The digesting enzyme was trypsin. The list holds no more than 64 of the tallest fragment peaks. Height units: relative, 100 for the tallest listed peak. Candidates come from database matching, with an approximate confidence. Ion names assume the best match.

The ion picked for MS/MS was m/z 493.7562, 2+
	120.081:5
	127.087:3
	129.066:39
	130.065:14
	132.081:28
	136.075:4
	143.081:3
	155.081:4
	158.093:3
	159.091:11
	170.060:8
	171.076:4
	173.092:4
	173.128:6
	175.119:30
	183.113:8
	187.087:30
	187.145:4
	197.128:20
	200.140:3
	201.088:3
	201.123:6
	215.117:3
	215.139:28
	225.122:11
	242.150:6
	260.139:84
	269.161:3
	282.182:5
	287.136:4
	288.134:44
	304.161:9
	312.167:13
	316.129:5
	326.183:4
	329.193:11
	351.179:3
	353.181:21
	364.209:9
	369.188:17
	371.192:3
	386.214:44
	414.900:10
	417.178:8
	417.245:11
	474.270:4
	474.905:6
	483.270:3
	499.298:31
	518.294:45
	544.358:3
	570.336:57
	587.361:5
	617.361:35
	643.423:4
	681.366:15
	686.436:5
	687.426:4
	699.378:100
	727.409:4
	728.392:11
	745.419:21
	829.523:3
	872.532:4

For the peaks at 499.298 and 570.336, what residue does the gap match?
Spacing 71.038 -> alanine (A), residue mass 71.037.

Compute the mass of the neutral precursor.
Taking the proton mass 1.00728 off the m/z and then multiplying by 2 gives 985.498 Da.

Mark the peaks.
175.119	y1+
329.193	y3+
386.214	y4+
499.298	y5+
570.336	y6+
699.378	y7+
288.134	b2+
417.178	b3+
158.093	y1-NH3+
312.167	y3-NH3+
369.188	y4-NH3+
681.366	y7-H2O+
260.139	a2+
127.087	internal-GP-CO
155.081	internal-GP
173.092	internal-EA-CO
201.088	internal-EA
242.150	internal-AIG
316.129	internal-WE
371.192	internal-EAIG
159.091	immonium W

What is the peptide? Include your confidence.
TWEAIGPGR
Estimated confidence: 99%
Other possibilities: n/a

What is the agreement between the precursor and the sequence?
Referenced to the computed m/z of 493.7563, the error is -0.3 ppm.